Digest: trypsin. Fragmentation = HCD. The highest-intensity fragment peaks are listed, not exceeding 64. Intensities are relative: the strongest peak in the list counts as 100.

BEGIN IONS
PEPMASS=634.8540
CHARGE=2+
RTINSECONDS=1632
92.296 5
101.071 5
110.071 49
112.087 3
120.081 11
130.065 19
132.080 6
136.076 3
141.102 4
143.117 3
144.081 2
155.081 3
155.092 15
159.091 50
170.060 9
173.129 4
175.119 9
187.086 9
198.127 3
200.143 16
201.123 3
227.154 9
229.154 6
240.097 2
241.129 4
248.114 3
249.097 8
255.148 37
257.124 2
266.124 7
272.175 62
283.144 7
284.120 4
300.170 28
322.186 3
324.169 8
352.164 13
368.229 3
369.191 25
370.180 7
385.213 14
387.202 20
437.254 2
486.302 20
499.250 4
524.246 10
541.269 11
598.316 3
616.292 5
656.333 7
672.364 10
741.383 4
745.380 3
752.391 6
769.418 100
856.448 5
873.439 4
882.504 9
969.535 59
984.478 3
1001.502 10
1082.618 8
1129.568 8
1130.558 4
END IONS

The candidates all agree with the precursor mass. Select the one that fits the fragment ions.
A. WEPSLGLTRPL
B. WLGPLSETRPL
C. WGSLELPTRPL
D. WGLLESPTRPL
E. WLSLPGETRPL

E. Matches (b and y ions) = 3 for A, 5 for B, 3 for C, 3 for D and 10 for E.

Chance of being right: 99%
Identified fragments: y7 (769.418), a2 (272.175), y9 (969.535), immonium W (159.091), b2 (300.170), b3-H2O (369.191), y4 (486.302), b3 (387.202), y7 2+ (385.213), int. PGETR (541.269), y6 (672.364), y8 (882.504), y10 (1082.618), y7-NH3 (752.391), y2 (229.154), int. LS-CO (173.129), int. LS (201.123), immonium R-NH3 (112.087), int. PG (155.081), y3-NH3 (368.229), y5-NH3 (598.316)